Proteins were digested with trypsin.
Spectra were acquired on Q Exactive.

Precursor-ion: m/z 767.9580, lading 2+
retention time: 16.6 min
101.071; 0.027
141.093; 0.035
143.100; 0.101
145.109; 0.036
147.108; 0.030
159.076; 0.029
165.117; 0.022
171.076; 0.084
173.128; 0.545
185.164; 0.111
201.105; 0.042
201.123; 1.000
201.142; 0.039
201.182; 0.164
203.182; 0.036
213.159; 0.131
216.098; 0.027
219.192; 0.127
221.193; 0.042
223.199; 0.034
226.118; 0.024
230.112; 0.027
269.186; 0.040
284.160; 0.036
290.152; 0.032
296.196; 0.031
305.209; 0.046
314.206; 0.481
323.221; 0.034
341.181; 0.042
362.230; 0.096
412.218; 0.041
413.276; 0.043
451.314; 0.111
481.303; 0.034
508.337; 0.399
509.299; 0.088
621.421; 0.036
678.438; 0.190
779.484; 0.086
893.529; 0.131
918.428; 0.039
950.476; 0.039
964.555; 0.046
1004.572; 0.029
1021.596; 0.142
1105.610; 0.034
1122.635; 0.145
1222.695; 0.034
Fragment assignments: TG internal = 159.076, a2+ = 173.128, VI-CO internal = 185.164, b2+ = 201.123, VI internal = 213.159, NT internal = 216.098, TGA internal = 230.112, b3-H2O+ = 296.196, whole tag = 305.209, b3+ = 314.206, b4+ = 413.276, y1+ = 451.314, y2+ = 508.337, y3+ = 621.421, y4+ = 678.438, y5+ = 779.484, y6+ = 893.529, y7+ = 964.555, y8-NH3+ = 1004.572, y8+ = 1021.596, y9-NH3+ = 1105.610, y9+ = 1122.635
Call: TVIVTGANTGIGK(itraq8)
Assignment confidence: secure, 99%
Theoretical neutral mass: 1533.9033 Da | Intensity explained: 73% | Cleavages seen: 11 of 12